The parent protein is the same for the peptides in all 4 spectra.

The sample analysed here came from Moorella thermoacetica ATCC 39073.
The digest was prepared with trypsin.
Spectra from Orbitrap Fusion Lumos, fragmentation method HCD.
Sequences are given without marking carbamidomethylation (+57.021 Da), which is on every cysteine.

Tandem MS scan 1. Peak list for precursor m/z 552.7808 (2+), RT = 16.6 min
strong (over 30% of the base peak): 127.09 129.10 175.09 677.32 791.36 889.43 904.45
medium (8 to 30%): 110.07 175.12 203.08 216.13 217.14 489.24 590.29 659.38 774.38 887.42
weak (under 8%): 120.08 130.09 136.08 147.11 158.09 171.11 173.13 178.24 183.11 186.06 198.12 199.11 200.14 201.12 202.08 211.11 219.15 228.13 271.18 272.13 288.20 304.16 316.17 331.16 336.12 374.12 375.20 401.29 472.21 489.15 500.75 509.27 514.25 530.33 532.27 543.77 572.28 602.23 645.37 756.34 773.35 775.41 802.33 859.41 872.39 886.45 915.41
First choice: SKDDEEIIR [near certain, 99%]
What each peak is:
y1-NH3 158.09
y1 175.12
b2-H2O 198.12
b2-NH3 199.11
b2 216.13
y2-NH3 271.18
y2 288.20
b3 331.16
internal-DEE 374.12
y3 401.29
internal-DDEE 489.15
y8-NH3²⁺ 500.75
y8²⁺ 509.27
y4 530.33
precursor-H2O²⁺ 543.77
y5 659.38
y7-NH3 872.39
y7 889.43
Another precursor seems to contribute: AMINSTNAER, 2+, precursor 553.77. Ions: b2 203.08, y2 304.16, b3 316.17, y3 375.20, y4 489.24, y5 590.29, y6 677.32, y7 791.36, y8 904.45

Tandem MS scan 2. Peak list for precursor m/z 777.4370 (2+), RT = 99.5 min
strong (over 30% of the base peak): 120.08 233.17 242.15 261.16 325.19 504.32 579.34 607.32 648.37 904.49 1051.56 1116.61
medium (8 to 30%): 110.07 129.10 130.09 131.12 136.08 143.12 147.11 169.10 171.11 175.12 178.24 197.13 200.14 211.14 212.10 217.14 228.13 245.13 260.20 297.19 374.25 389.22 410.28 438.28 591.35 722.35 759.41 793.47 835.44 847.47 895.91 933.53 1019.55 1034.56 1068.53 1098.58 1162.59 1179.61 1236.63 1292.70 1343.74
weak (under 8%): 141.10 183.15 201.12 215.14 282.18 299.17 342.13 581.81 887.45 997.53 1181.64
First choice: IPGGLPAIIDPSTFR [near certain, 99%]
What each peak is:
F immonium 120.08
y1 175.12
a2 183.15
b2 211.14
internal-PGG 212.10
internal-GGL 228.13
internal-LPA 282.18
a4 297.19
b4 325.19
a5 410.28
b5 438.28
y5 607.32
y6 722.35
y7 835.44
y9 1019.55
y10 1116.61
y13 1343.74

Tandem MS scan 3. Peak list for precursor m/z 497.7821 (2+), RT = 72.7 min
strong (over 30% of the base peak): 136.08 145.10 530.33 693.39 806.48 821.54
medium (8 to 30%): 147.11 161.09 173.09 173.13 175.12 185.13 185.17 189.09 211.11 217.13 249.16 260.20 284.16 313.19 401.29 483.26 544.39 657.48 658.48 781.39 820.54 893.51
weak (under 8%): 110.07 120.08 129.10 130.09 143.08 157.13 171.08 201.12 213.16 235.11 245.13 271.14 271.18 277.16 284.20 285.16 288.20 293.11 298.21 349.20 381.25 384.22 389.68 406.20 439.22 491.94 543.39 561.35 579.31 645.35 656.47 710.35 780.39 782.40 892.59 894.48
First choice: TSLYEILR [near certain, 99%]
What each peak is:
Y immonium 136.08
a2 161.09
b2-H2O 171.08
internal-SL-CO 173.13
y1 175.12
b2 189.09
internal-SL 201.12
internal-LY-CO 249.16
y2-NH3 271.18
internal-LY 277.16
b3-H2O 284.16
y2 288.20
internal-YE 293.11
y3 401.29
internal-LYE 406.20
y4 530.33
y5 693.39
y6 806.48
y7 893.51

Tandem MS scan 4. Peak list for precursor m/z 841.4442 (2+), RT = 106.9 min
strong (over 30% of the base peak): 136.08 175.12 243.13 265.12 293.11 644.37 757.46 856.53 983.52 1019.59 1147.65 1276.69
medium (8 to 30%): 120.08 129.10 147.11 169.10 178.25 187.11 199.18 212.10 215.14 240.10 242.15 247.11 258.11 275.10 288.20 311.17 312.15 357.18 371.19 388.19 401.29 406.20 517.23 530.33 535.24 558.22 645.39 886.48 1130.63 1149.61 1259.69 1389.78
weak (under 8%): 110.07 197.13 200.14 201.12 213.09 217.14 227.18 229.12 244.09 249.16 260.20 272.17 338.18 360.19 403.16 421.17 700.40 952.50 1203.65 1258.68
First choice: EYLEQYVLNELIR [near certain, 99%]
What each peak is:
Y immonium 136.08
y1 175.12
internal-LI-CO 199.18
internal-LE-CO 215.14
internal-LI 227.18
internal-EQ-H2O 240.10
internal-LE 243.13
internal-NE 244.09
internal-EQ 258.11
a2 265.12
b2-H2O 275.10
y2 288.20
b2 293.11
internal-LNE 357.18
internal-LEQ 371.19
b3-H2O 388.19
y3 401.29
internal-EQY-H2O 403.16
b3 406.20
internal-EQY 421.17
b4-H2O 517.23
y4 530.33
b4 535.24
y5 644.37
y6 757.46
y7 856.53
y8 1019.59
y9-NH3 1130.63
y9 1147.65
y10-H2O 1258.68
y10-H2O 13C 1259.69
y10 1276.69
y11 1389.78

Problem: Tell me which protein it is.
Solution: Recombinase family protein (MOOR_16770, A0A1J5JGT5, Neomoorella thermoacetica).

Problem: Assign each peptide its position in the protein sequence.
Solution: TSLYEILR (214-221), SKDDEEIIR (247-255), IPGGLPAIIDPSTFR (256-270), EYLEQYVLNELIR (343-355).

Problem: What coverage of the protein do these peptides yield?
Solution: The protein has 554 residues and they cover 45 of them (8%).